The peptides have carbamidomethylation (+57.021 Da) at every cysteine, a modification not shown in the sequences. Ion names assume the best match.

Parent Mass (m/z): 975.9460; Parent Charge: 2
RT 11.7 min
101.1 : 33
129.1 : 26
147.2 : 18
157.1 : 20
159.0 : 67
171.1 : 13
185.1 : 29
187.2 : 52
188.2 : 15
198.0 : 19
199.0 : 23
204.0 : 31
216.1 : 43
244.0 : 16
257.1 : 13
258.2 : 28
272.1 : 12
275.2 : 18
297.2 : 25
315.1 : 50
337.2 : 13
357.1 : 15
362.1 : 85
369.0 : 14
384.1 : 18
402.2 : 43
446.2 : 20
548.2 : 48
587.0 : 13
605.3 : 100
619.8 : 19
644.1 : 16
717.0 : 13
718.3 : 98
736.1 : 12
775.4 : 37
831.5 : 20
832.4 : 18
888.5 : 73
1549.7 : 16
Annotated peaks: y(5)+ = 605.3, y(6)+ = 718.3, y(3)+ = 362.1, y(8)+ = 888.5, b(2)+ = 187.2, b(3)+ = 315.1, y(4)+ = 548.2, b(4)+ = 402.2, y(14)++ = 775.4, y(2)-NH3+ = 258.2, y(1)-H2O+ = 129.1, b(3)-H2O+ = 297.2, y(7)+ = 831.5, y(1)+ = 147.2, y(2)+ = 275.2, b(4)-H2O+ = 384.1, y(14)+ = 1549.7, y(2)-H2O+ = 257.1
First choice: DAQSPSTCSEGLLGWSQK (confidence 99%)
Precursor mass error: -0.7 ppm
Explained intensity: 62%
Observed mass: 1949.877 Da

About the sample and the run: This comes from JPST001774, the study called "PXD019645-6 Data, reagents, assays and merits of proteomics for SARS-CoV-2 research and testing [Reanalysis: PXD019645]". Cleavage enzyme: trypsin. The instrument was Orbitrap Fusion Lumos. Fragment masses are of low resolution, good to about 0.5 m/z.